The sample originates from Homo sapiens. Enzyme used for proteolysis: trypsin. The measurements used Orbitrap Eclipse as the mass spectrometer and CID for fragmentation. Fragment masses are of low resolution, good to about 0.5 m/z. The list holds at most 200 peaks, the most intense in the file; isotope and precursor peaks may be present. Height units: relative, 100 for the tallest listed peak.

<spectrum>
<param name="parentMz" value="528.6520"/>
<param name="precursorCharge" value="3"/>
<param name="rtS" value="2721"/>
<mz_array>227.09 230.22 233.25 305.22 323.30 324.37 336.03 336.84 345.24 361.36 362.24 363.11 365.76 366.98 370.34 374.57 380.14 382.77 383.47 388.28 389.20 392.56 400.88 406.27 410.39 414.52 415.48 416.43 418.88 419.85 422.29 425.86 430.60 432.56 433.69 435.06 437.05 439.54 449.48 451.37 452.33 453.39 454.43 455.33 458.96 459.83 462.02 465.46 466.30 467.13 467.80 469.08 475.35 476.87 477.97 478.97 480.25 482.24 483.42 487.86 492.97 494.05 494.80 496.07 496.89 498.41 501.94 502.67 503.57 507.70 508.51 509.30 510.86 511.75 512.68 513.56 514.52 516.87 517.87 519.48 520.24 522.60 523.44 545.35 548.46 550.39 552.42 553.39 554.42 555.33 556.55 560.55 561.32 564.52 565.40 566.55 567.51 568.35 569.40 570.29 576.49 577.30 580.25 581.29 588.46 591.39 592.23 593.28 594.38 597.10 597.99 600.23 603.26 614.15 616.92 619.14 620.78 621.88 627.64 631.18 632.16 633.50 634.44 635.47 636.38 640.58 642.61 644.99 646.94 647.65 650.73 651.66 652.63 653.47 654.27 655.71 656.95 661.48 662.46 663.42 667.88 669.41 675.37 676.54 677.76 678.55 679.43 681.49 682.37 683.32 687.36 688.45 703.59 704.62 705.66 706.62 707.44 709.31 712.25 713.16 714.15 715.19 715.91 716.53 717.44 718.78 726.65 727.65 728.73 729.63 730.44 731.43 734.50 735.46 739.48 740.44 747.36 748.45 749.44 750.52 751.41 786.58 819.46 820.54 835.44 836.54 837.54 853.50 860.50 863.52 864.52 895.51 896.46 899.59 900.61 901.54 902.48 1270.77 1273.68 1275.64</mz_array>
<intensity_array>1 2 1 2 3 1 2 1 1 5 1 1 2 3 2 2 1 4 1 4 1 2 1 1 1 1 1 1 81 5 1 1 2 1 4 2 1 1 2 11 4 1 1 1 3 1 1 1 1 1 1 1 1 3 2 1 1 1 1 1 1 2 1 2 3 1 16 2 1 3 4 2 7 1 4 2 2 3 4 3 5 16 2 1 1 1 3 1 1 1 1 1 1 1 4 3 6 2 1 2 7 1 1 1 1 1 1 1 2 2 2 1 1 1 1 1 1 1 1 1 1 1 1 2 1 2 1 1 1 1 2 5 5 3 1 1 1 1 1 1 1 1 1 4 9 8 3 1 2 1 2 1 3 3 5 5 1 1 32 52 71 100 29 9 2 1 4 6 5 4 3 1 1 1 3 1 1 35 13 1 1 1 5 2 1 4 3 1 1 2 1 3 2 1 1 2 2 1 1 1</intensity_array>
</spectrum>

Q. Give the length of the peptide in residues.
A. Length: 8 residues.

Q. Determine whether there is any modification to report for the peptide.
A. Yep: a TMTpro tag on the N-terminus and a TMTpro tag on K8.

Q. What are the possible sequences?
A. [TMTpro]-FLRDPEAK[TMTpro]
Confidence: almost certain

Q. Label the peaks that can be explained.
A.
* 418.88 = b4²⁺
* 451.37 = y1
* 522.60 = y2
* 523.44 = y2 13C
* 565.40 = b2
* 651.66 = y3
* 703.59 = b3-H2O
* 748.45 = y4
* 749.44 = y4 13C
* 836.54 = b4
* 863.52 = y5
* 864.52 = y5 13C